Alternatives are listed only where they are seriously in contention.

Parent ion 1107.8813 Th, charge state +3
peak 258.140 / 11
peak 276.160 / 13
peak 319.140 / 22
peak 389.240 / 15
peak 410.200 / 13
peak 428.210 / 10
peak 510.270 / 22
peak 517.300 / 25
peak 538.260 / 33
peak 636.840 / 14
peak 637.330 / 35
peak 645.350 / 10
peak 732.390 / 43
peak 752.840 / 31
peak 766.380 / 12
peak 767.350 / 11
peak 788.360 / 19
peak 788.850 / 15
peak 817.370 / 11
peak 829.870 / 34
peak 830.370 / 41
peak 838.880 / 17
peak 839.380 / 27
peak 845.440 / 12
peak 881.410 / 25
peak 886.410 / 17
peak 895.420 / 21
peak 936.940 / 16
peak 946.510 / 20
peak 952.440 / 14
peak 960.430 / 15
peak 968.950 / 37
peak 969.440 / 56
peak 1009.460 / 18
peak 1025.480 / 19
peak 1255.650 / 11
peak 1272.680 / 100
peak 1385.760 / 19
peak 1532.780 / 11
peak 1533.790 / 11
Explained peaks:
- y2, 276.160
- y3, 389.240
- y5, 517.300
- y6, 645.350
- y7, 732.390
- y9, 946.510
- y12, 1272.680
- y12++, 636.840
- y13, 1385.760
- y14, 1532.780
- b5, 538.260
- b6, 637.330
- b7, 766.380
- b8, 881.410
- b9, 952.440
- b10, 1009.460
- b15++, 752.840
- b16++, 788.360
- b17++, 838.880
- b18++, 895.420
- b19++, 968.950
- b20++, 1025.480
- y2-H2O, 258.140
- y12-NH3, 1255.650
- b17-H2O++, 829.870
- b18-H2O++, 886.410
- a5, 510.270
- b17-H2O++ 13C, 830.370
- b17++ 13C, 839.380
- y14 13C, 1533.790
Proposed sequence: AISEHVEDAGVHSGDATLM[Oxidation]LPTQTISQGAIEK
Match probability: 0.99
Elemental formula: C140H229N39O52S
Explained intensity: 80%
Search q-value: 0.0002
Taxon: Rattus norvegicus
Peptide ends: one end was not made by the enzyme
Order taken from the database: A1-H5, V11-D15, P21-Q23, T24-I25, G28-A29, E31-K32

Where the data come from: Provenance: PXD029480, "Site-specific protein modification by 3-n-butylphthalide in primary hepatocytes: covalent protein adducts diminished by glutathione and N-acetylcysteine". The analysed material came from Rattus norvegicus. The study compares the hepatotoxicity of 3-n-butylphthalide and its major metabolites in primary human and rat hepatocytes, and maps covalent protein adducts formed by the reactive metabolite 3-OH-NBP. It also tests whether glutathione or N-acetylcysteine reduces these adducts. The single deposited run appears to be a control sample from rat hepatocytes. Peptides were produced with trypsin as the protease. Instrument used: Q Exactive HF-X.